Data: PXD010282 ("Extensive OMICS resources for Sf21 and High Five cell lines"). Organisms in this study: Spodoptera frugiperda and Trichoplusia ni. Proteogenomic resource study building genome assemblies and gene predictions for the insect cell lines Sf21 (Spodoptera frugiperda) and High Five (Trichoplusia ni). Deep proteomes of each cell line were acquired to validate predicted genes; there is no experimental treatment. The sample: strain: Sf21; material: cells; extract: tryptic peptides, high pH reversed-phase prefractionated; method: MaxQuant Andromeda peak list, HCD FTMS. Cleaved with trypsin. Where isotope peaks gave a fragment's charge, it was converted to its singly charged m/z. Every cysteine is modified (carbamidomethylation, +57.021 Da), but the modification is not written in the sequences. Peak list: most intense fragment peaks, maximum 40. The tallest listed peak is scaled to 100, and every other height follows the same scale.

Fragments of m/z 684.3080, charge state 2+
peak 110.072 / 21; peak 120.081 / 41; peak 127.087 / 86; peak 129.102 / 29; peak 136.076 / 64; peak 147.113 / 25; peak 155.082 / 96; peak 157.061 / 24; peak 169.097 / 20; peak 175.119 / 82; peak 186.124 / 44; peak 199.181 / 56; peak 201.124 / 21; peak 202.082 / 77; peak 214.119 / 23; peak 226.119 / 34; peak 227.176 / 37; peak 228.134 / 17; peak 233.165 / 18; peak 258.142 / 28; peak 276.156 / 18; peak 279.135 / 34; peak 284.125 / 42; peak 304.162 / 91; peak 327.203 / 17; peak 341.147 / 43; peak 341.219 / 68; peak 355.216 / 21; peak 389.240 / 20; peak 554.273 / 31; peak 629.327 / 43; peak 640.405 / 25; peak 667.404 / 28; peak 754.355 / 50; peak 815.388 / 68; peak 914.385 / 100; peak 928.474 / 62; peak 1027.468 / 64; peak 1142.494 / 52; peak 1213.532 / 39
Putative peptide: GPADLCAEMFTR
Match confidence: firm, 99%
Modified residues: only the fixed ones; Elemental formula: C57H90N16O19S2; Mass error: +0.4 ppm; Intensity explained: 44%; Backbone bonds with an ion: 7 of 11; Precursor neutral mass: 1366.601 Da
What each peak is: 914.385 [y7], 155.082 [b2], 127.087 [a2], 175.119 [y1], 1027.468 [y8], 1142.494 [y9], 754.355 [y6], 341.147 [b4], 284.125 [internal PAD], 120.081 [F immonium], 1213.532 [y10], 226.119 [b3], 554.273 [y4], 169.097 [internal PA]